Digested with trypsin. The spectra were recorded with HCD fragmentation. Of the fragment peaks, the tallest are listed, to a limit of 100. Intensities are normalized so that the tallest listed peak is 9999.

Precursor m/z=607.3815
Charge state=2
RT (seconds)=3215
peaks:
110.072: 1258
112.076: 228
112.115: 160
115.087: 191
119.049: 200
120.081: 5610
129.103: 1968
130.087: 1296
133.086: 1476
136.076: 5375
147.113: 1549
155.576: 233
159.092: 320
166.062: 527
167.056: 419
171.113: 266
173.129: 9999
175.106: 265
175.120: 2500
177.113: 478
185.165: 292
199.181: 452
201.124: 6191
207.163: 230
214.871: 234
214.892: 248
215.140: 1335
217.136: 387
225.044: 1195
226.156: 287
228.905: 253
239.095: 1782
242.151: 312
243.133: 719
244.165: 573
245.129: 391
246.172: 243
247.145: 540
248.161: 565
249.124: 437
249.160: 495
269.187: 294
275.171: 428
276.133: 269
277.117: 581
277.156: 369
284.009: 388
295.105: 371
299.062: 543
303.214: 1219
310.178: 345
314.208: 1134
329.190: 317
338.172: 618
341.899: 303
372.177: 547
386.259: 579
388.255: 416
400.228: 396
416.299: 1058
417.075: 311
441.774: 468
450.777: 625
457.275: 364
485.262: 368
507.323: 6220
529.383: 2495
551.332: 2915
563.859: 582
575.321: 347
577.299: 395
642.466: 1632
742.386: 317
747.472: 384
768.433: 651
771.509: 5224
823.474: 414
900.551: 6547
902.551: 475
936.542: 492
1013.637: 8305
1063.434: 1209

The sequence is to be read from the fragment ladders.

Precursor record: m/z 607.3815 | charge 2+ | neutral mass 1212.748 Da.

With water plus a proton (19.018) as the starting point, the y ladder from the C-terminus reads:
y1 175.120: +156.102 = R
y2 303.214: +128.094 = K
y3 416.299: +113.085 = L/I
y4 529.383: +113.084 = L/I
y5 642.466: +113.083 = L/I
y6 771.509: +129.043 = E
y7 900.551: +129.042 = E
y8 1013.637: +113.086 = L/I
The gap from the last y ion to the whole peptide (MH+) is 200.12, which corresponds to perhaps L/I + S, or T + V (order unknown)

From the N-terminus, the b series, with one proton (1.007) as its origin:
b2 201.124: +200.117 = perhaps L/I + S, or T + V (order unknown)
b3 314.208: +113.084 = L/I

Result: [gap 200.117]LEELLLKR, incomplete where a mass is shown. Any L could be I.

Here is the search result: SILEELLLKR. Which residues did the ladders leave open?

200.117 = SI (calculated 200.116)
The whole peptide comes to 1212.744 Da, against 1212.748 measured.

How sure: firm
Matched peaks: 173.129: a2+ | 175.120: y1+ | 201.124: b2+ | 215.140: internal-LE-CO | 243.133: internal-LE | 303.214: y2+ | 314.208: b3+ | 372.177: internal-LEE | 386.259: y6++ | 416.299: y3+ | 441.774: y7-H2O++ | 450.777: y7++ | 485.262: internal-ILEE | 507.323: y8++ | 529.383: y4+ | 563.859: y9++ | 642.466: y5+ | 771.509: y6+ | 900.551: y7+ | 1013.637: y8+